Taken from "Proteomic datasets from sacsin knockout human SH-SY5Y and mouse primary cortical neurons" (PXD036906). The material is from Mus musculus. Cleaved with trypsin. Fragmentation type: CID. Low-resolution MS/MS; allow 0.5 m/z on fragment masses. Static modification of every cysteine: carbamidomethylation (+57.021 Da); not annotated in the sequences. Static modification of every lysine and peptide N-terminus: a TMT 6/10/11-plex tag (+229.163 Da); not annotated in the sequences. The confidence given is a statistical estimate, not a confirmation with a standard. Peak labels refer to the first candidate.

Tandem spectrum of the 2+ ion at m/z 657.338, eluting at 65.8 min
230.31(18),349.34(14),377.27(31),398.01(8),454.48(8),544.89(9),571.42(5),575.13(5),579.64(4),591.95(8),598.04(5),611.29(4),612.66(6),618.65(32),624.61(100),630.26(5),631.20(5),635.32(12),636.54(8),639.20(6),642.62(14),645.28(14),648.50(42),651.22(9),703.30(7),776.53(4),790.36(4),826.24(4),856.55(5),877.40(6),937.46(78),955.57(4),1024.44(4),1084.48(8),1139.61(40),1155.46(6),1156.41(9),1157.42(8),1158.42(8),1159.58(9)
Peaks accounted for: {"611.29": "y5", "937.46": "y8", "377.27": "b1", "703.30": "b4", "790.36": "b5", "877.40": "b6", "1024.44": "b7", "1139.61": "b8", "349.34": "a1", "648.50": "parent-H2O(2+)"}
Peptide call: FPTQSSFDR [almost certain, 99%]
Mods: only the fixed ones; Explained intensity: 40%; Source protein: Protein TANC2 (Tanc2, A2A690); Observed mass: 1312.661 Da